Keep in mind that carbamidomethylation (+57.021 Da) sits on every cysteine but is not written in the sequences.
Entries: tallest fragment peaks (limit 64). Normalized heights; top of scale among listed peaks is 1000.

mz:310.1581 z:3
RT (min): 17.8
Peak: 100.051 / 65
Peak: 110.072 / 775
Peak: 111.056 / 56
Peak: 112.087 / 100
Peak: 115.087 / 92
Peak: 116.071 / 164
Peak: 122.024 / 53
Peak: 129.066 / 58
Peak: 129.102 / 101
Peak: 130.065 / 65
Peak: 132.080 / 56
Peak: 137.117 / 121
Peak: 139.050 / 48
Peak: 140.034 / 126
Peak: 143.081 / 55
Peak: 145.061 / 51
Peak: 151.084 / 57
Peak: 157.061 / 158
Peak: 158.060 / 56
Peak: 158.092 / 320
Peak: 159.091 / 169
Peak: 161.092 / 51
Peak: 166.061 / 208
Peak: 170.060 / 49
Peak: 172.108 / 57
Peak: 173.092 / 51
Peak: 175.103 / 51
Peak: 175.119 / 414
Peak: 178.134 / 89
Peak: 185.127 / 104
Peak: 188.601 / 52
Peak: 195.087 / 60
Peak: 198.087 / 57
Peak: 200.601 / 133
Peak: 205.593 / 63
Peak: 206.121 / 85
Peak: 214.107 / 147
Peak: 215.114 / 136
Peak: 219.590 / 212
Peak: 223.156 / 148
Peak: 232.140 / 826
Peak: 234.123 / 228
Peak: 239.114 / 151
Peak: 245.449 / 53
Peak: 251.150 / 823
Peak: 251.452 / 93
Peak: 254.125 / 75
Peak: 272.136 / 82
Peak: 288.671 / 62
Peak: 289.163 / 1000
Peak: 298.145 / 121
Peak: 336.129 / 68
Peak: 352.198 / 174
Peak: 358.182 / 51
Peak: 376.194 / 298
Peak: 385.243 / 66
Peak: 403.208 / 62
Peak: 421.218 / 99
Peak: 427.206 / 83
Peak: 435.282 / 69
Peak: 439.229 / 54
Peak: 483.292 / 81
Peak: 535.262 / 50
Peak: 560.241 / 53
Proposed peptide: LHTSNSGGR
Confidence: 99%
PTMs: none | Calculated mass: 927.4522 Da | Mass error: +0.2 ppm | Explained intensity: 59% | Bond coverage: 7 of 8 | From protein: Marginal zone B- and B1-cell-specific protein (MZB1, Q8WU39) | Protein positions: 71-79 | Species: Homo sapiens | Measured neutral mass: 927.452 Da | Order taken from the database: L1-H2
Fragment annotation:
Peak: 100.051 / 65 "?"
Peak: 110.072 / 775 "imm H"
Peak: 111.056 / 56 "?"
Peak: 112.087 / 100 "imm R-NH3"
Peak: 115.087 / 92 "?"
Peak: 116.071 / 164 "?"
Peak: 122.024 / 53 "?"
Peak: 129.066 / 58 "?"
Peak: 129.102 / 101 "?"
Peak: 130.065 / 65 "?"
Peak: 132.080 / 56 "?"
Peak: 137.117 / 121 "?"
Peak: 139.050 / 48 "?"
Peak: 140.034 / 126 "?"
Peak: 143.081 / 55 "?"
Peak: 145.061 / 51 "SG internal"
Peak: 151.084 / 57 "?"
Peak: 157.061 / 158 "?"
Peak: 158.060 / 56 "?"
Peak: 158.092 / 320 "y1-NH3+"
Peak: 159.091 / 169 "?"
Peak: 161.092 / 51 "?"
Peak: 166.061 / 208 "?"
Peak: 170.060 / 49 "?"
Peak: 172.108 / 57 "?"
Peak: 173.092 / 51 "?"
Peak: 175.103 / 51 "?"
Peak: 175.119 / 414 "y1+"
Peak: 178.134 / 89 "?"
Peak: 185.127 / 104 "?"
Peak: 188.601 / 52 "y4++"
Peak: 195.087 / 60 "?"
Peak: 198.087 / 57 "?"
Peak: 200.601 / 133 "?"
Peak: 205.593 / 63 "?"
Peak: 206.121 / 85 "?"
Peak: 214.107 / 147 "?"
Peak: 215.114 / 136 "y2-NH3+"
Peak: 219.590 / 212 "?"
Peak: 223.156 / 148 "a2+"
Peak: 232.140 / 826 "y2+"
Peak: 234.123 / 228 "?"
Peak: 239.114 / 151 "HT internal"
Peak: 245.449 / 53 "?"
Peak: 251.150 / 823 "b2+"
Peak: 251.452 / 93 "?"
Peak: 254.125 / 75 "?"
Peak: 272.136 / 82 "y3-NH3+"
Peak: 288.671 / 62 "?"
Peak: 289.163 / 1000 "y3+"
Peak: 298.145 / 121 "?"
Peak: 336.129 / 68 "?"
Peak: 352.198 / 174 "b3+"
Peak: 358.182 / 51 "y4-H2O+"
Peak: 376.194 / 298 "y4+"
Peak: 385.243 / 66 "?"
Peak: 403.208 / 62 "?"
Peak: 421.218 / 99 "b4-H2O+"
Peak: 427.206 / 83 "?"
Peak: 435.282 / 69 "?"
Peak: 439.229 / 54 "b4+"
Peak: 483.292 / 81 "?"
Peak: 535.262 / 50 "b5-H2O+"
Peak: 560.241 / 53 "y6-NH3+"

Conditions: The sample was taken from Homo sapiens. Conditions of this sample: material: formalin-fixed paraffin-embedded tumor tissue; clinical group: diffuse large B-cell lymphoma; mixed: patient tumor and super-SILAC cell line standard; extract: tryptic peptides, strong anion exchange fractionation. Protease used: trypsin. These are HCD spectra.